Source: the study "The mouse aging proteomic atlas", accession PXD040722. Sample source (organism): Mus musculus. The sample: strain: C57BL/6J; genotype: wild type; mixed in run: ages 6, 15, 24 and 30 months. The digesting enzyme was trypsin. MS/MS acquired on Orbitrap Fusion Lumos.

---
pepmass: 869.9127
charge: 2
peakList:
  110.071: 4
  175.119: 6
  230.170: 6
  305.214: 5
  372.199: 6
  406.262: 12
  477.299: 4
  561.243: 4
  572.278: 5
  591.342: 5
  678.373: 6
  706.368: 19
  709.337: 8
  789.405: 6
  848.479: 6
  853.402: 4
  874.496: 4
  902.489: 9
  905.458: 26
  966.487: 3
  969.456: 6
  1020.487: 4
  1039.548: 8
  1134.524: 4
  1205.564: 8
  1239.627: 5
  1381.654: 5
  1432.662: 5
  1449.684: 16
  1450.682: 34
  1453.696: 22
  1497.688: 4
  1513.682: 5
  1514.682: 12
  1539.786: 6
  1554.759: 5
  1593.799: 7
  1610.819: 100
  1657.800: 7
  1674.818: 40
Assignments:
175.119: y1 +R
406.262: b1 +(tmtpro)-T
477.299: b2 +A
591.342: b3 +N
706.368: b4 +D
853.402: b5 +M(ox)
966.487: b6 +I
709.337: b10++
372.199: y3-CH4SO
572.278: y5-CH4SO
969.456: y8-CH4SO
789.405: b5-CH4SO
902.489: b6-CH4SO
1039.548: b7-CH4SO
1239.627: b9-CH4SO
678.373: a4
110.071: immonium H
305.214: whole tag
ID: (tmtpro)-TANDM(ox)IHAENM(ox)R (0.90)
Molecular formula: C63[13C]7H116N20[15N]2O25S2; Precursor mass error: +0.5 ppm; Intensity explained: 27%; Bonds covered: 8 of 11; Protein match: Moesin (Msn, P26041); Residues: 539-550; Organism: Mus musculus; Neutral mass: 1737.811 Da